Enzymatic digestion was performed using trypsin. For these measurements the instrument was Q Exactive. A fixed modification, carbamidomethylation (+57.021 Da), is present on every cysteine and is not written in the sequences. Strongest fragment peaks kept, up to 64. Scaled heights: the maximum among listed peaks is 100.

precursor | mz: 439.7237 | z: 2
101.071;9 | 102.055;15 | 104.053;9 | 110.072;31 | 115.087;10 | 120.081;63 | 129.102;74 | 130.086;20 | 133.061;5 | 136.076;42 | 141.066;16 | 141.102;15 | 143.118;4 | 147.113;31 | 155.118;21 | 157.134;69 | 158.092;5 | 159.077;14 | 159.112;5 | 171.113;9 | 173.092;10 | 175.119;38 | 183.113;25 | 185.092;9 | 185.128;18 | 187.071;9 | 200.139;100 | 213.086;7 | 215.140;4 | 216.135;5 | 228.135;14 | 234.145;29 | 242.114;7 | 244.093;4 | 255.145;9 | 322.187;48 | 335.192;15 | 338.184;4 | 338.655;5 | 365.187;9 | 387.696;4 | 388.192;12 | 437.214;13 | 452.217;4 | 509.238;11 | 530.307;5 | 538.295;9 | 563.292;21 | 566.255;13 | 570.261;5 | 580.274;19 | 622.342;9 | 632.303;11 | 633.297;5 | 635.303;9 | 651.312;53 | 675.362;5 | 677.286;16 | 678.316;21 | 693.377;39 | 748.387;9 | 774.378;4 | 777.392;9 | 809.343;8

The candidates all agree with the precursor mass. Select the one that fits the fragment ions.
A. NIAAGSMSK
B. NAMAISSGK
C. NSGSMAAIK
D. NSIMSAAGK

NIAAGSMSK, listed as A. Matched fragment ions of the b and y series: 8 for A, 1 for B, 1 for C and 1 for D.

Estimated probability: 99%
Matched peaks:
147.113: y1
234.145: y2
365.187: y3
452.217: y4
509.238: y5
580.274: y6
651.312: y7
228.135: b2
129.102: y1-18
130.086: y1-17
216.135: y2-18
633.297: y7-18
200.139: a2
104.053: immonium M